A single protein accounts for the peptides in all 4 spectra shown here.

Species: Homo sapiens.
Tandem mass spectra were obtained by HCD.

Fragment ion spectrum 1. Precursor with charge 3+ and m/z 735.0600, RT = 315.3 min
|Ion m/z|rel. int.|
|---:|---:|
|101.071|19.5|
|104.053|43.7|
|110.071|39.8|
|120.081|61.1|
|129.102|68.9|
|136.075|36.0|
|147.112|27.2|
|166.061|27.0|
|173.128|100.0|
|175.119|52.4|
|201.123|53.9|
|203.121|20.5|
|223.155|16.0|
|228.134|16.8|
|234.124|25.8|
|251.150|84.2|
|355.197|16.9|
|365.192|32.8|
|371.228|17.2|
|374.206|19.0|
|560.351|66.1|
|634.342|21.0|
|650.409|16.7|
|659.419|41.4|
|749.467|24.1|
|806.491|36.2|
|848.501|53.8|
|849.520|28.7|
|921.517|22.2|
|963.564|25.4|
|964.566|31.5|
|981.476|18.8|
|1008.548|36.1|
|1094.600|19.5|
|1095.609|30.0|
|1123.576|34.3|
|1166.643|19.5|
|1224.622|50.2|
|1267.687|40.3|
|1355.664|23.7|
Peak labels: 175.119 y1 | 560.351 y5 | 659.419 y6 | 806.491 y7 | 921.517 y8 | 1008.548 y9 | 1123.576 y10 | 1224.622 y11 | 1355.664 y12 | 251.150 b2 | 365.192 b3 | 848.501 b8 | 223.155 a2 | 228.134 internal NI | 371.228 internal ITGV | 104.053 imm(M) | 110.071 imm(H) | 120.081 imm(F)
Interpretation: LHNITGVLMTDSDFVSAVKR (secure)

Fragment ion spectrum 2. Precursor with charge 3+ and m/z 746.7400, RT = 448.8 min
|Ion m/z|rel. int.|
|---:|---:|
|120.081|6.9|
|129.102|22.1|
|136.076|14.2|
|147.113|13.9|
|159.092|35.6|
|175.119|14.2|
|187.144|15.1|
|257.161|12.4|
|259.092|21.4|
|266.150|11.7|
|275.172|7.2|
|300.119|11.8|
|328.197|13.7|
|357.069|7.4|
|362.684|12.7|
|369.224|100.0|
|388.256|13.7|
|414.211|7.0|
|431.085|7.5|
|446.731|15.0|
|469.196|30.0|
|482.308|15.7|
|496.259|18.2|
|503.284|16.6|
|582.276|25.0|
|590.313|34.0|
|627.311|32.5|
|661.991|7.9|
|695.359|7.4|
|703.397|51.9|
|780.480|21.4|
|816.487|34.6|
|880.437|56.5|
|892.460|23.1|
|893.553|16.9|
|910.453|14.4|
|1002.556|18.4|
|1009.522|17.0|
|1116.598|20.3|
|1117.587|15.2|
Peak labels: 147.113 y1 | 275.172 y2 | 388.256 y3 | 503.284 y4 | 590.313 y5 | 703.397 y6 | 816.487 y7 | 1002.556 y8 | 1116.598 y9 | 257.161 b2 | 328.197 b3 | 627.311 b6 | 362.684 b7 2+ | 910.453 b9 | 1009.522 b10 | 129.102 y1-H2O | 120.081 b2-H2O 2+ | 892.460 b9-H2O | 446.731 b9-H2O 2+ | 496.259 b10-H2O 2+ | 300.119 internal PSD | 414.211 internal LNW | 159.092 imm(W)
Interpretation: KQAPSDPVSVLNWLLSDLQK (secure)

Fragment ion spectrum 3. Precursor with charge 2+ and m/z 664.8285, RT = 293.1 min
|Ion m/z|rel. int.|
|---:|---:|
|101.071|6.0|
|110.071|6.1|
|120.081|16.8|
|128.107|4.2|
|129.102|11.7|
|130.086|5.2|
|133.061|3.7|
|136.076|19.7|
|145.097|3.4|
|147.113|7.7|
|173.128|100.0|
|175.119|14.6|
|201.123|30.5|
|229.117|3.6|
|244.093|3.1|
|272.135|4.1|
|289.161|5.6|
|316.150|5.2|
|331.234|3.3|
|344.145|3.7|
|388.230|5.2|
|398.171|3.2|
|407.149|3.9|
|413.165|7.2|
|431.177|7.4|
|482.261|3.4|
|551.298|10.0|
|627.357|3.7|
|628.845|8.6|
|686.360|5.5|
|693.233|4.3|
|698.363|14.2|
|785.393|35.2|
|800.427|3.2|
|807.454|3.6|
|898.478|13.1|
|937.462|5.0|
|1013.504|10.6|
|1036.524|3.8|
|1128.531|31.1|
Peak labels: 175.119 y1 | 289.161 y2 | 388.230 y3 | 551.298 y4 | 698.363 y5 | 785.393 y6 | 898.478 y7 | 1013.504 y8 | 1128.531 y9 | 201.123 b2 | 316.150 b3 | 431.177 b4 | 272.135 y2-NH3 | 413.165 b4-H2O | 173.128 a2 | 229.117 internal ID | 344.145 internal IDD | 398.171 internal SFY | 120.081 imm(F) | 136.076 imm(Y)
Interpretation: SIDDLSFYVNR (secure)

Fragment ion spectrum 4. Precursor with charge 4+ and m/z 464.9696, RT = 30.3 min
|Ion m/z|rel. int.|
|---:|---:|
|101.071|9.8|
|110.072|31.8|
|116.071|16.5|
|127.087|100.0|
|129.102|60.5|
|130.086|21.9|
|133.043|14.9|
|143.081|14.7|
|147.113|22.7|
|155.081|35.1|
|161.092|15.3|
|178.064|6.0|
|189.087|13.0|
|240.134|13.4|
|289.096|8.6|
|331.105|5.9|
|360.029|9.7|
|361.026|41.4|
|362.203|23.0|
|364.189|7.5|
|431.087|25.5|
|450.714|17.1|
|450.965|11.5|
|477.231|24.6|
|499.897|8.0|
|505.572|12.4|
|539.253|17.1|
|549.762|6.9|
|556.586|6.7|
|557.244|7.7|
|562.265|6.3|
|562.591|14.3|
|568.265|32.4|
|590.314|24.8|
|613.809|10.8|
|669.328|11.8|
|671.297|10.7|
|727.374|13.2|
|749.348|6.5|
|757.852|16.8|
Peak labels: 147.113 y1 | 362.203 y3 | 477.231 y4 | 590.314 y5 | 727.374 y6 | 364.189 y6 2+ | 549.762 y9 2+ | 613.809 y10 2+ | 757.852 y12 2+ | 505.572 y12 3+ | 539.253 y13 3+ | 568.265 y14 3+ | 450.714 y15 4+ | 155.081 b2 | 129.102 y1-H2O | 130.086 y1-NH3 | 669.328 y11-NH3 2+ | 127.087 a2 | 161.092 internal ST-CO | 189.087 internal ST | 289.096 internal C[+57.0215]Q | 101.071 imm(Q) | 110.072 imm(H) | 133.043 imm(C(cam)) | 450.965 y15 4+ 13C
Interpretation: GPSTC[+57.0215]QKENQHLDSQK (secure)

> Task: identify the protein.
A-kinase anchor protein 4 (AKAP4, Q5JQC9).

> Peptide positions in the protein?
KQAPSDPVSVLNWLLSDLQK (101-120), SIDDLSFYVNR (213-223), LHNITGVLMTDSDFVSAVKR (390-409), GPSTCQKENQHLDSQK (608-623).

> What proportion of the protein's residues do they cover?
67 of 854 residues covered (8%).